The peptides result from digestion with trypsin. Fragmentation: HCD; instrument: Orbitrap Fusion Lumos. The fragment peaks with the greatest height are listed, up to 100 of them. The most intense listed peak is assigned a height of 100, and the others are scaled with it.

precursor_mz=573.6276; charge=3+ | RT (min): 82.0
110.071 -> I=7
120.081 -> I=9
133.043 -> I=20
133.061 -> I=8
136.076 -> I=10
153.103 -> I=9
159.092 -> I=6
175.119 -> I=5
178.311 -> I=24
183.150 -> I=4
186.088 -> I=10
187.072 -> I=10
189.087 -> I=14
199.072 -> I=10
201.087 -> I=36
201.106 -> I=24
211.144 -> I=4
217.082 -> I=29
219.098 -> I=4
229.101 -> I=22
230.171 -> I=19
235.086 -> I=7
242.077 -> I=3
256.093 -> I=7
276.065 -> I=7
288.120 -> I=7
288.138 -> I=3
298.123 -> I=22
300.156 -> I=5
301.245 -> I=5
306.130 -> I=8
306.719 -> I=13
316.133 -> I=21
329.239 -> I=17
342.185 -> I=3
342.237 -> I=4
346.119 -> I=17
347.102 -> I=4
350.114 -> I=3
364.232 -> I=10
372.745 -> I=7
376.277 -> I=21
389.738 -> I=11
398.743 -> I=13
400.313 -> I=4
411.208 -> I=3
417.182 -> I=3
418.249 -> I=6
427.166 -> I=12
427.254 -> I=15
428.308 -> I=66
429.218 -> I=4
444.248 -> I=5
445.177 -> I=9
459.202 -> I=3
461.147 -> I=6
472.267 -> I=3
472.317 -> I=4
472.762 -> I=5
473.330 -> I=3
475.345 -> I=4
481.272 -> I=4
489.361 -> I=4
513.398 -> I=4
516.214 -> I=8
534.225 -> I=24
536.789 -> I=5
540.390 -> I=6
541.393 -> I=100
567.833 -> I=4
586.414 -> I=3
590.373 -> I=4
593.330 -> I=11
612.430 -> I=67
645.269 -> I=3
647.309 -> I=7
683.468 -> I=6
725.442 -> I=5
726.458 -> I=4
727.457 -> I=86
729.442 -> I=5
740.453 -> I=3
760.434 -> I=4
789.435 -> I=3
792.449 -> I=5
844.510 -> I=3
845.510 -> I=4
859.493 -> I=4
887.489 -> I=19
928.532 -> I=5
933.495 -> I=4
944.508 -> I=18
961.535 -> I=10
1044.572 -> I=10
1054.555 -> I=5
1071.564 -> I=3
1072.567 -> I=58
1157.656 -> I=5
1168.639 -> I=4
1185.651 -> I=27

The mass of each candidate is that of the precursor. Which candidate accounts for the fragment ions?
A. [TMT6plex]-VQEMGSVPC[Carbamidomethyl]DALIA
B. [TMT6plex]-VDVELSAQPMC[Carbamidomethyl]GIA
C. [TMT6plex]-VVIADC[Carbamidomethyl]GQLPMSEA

The answer is C, [TMT6plex]-VVIADC[Carbamidomethyl]GQLPMSEA. Matches among the b and y ions: 1 for A, 2 for B and 13 for C.

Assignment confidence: confident, 99%
Ion assignments:
- imm. C(cam), 133.043
- internal-LP-CO, 183.150
- internal-GQ, 186.088
- internal-AD, 187.072
- internal-SE-CO, 189.087
- internal-SE-H2O, 199.072
- y2-H2O, 201.087
- internal-PM-CO, 201.106
- internal-LP, 211.144
- internal-SE, 217.082
- y2, 219.098
- internal-PM, 229.101
- whole tag, 230.171
- internal-DC[Carbamidomethyl], 276.065
- y3-H2O, 288.120
- internal-PMS-H2O, 298.123
- internal-IAD, 300.156
- a1, 301.245
- y3, 306.130
- internal-PMS, 316.133
- b1, 329.239
- internal-LPM, 342.185
- internal-C[Carbamidomethyl]GQ, 346.119
- internal-ADC[Carbamidomethyl], 347.102
- a2, 400.313
- b2, 428.308
- internal-LPMS, 429.218
- internal-PMSE, 445.177
- internal-C[Carbamidomethyl]GQL, 459.202
- internal-DC[Carbamidomethyl]GQ, 461.147
- a3, 513.398
- y5-H2O, 516.214
- y5, 534.225
- b3, 541.393
- b4, 612.430
- y6, 647.309
- b5, 727.457
- a6, 859.493
- b6, 887.489
- b7, 944.508
- a8, 1044.572
- b8-H2O, 1054.555
- b8, 1072.567
- a9, 1157.656
- b9, 1185.651